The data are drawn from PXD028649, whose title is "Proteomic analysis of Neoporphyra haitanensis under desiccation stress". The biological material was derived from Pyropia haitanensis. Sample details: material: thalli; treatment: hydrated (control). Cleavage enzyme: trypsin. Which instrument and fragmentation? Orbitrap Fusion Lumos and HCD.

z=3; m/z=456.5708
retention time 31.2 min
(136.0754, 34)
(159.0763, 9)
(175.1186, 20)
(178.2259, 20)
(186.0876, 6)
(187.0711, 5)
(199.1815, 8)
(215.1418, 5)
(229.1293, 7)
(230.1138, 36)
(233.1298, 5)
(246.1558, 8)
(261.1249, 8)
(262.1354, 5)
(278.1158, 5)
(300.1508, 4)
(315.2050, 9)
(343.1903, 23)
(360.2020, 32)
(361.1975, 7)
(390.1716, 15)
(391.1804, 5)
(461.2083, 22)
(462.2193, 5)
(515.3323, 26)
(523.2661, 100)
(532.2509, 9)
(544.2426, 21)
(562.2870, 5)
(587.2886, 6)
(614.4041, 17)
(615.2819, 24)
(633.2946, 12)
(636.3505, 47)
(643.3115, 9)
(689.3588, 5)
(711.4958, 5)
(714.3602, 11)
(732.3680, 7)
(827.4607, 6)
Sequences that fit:
1) APYEATVLYNAR 0.99
Modifications: none
Precursor mass error: +1.8 ppm
Share of listed intensity explained: 61%
Bond coverage: 8 of 11
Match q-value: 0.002
Observed mass: 1366.691 Da
Fragment annotation:
(136.0754, 34) = imm(Y)
(159.0763, 9) = unassigned
(175.1186, 20) = y1
(178.2259, 20) = unassigned
(186.0876, 6) = internal NA
(187.0711, 5) = unassigned
(199.1815, 8) = unassigned
(215.1418, 5) = unassigned
(229.1293, 7) = y2-NH3
(230.1138, 36) = unassigned
(233.1298, 5) = internal PY-CO
(246.1558, 8) = y2
(261.1249, 8) = internal PY
(262.1354, 5) = y4²⁺
(278.1158, 5) = internal YN
(300.1508, 4) = unassigned
(315.2050, 9) = unassigned
(343.1903, 23) = unassigned
(360.2020, 32) = y3
(361.1975, 7) = unassigned
(390.1716, 15) = internal PYE
(391.1804, 5) = unassigned
(461.2083, 22) = b4
(462.2193, 5) = unassigned
(515.3323, 26) = unassigned
(523.2661, 100) = y4
(532.2509, 9) = b5
(544.2426, 21) = unassigned
(562.2870, 5) = unassigned
(587.2886, 6) = unassigned
(614.4041, 17) = unassigned
(615.2819, 24) = b6-H2O
(633.2946, 12) = b6
(636.3505, 47) = y5
(643.3115, 9) = unassigned
(689.3588, 5) = unassigned
(711.4958, 5) = unassigned
(714.3602, 11) = b7-H2O
(732.3680, 7) = b7
(827.4607, 6) = unassigned